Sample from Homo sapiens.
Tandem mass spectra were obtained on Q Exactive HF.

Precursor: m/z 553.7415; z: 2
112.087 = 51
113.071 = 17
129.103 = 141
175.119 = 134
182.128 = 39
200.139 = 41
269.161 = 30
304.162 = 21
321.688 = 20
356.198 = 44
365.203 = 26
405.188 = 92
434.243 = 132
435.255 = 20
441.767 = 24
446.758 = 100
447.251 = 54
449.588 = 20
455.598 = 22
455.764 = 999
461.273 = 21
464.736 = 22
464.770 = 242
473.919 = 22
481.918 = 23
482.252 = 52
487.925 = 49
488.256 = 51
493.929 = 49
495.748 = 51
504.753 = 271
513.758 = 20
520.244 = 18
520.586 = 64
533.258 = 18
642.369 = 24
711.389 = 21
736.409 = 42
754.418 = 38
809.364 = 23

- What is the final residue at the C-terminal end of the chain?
  Arginine [R].

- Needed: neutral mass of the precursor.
  M = (m/z − 1.00728) × 2 = 1105.468 Da.

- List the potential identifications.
  #1 AKS[Phospho]RS[Phospho]LER (secure)

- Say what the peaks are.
  m/z 504.753: precursor-98^2
m/z 175.119: y1
m/z 405.188: y6-98^2
m/z 112.087: immonium R-17
m/z 200.139: b2
m/z 182.128: b2-18
m/z 269.161: b3-98
m/z 642.369: y5-98
m/z 809.364: y6-98
m/z 304.162: y2
m/z 321.688: y5-98^2

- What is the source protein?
  Serine/threonine-protein kinase PRP4 homolog (PRP4K, Q13523), residues 392 to 399.

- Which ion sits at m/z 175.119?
  That peak, m/z 175.119, is y1: the last residue (R), charge 1+.

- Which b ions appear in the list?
  b2.